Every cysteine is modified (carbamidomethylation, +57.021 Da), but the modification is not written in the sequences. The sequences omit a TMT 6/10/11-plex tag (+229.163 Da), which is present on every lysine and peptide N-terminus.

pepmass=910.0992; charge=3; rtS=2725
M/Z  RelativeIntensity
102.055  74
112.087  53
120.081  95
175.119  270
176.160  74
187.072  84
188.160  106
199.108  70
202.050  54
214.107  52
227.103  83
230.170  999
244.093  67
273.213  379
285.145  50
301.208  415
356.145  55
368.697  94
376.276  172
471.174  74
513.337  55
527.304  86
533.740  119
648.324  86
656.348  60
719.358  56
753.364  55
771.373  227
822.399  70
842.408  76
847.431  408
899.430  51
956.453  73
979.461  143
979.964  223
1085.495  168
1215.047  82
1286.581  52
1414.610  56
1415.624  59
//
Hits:
1) APEEDAGGEVLGGSFW(diox)EAGNYRR, less likely
Precursor neutral mass: 2727.276 Da
Peak labels: 102.055 immonium E; 112.087 immonium R-NH3; 120.081 immonium F; 175.119 y1; 187.072 int(DA); 199.108 int(PE-CO); 227.103 int(PE); 230.170 tag ion; 244.093 int(DAG); 273.213 a1; 301.208 b1; 356.145 int(PEE); 368.697 y6++; 471.174 int(PEED); 527.304 b3; 533.740 y8-NH3++; 648.324 y5-NH3; 656.348 b4; 719.358 y6-NH3; 753.364 b5-H2O; 771.373 b5; 822.399 y14++; 842.408 b6; 899.430 b7; 956.453 b8; 979.461 y18++; 979.964 y18++ isotope; 1085.495 b9; 1414.610 y12-NH3; 1415.624 y12-NH3 isotope

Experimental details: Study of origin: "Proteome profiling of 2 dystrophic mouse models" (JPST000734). The sample is from Mus musculus. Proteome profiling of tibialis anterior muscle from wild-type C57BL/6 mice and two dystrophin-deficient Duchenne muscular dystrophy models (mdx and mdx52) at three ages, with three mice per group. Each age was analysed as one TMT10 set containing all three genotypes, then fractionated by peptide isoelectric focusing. The enzyme used for digestion was trypsin. Fragment spectra were generated by HCD and measured on Q Exactive.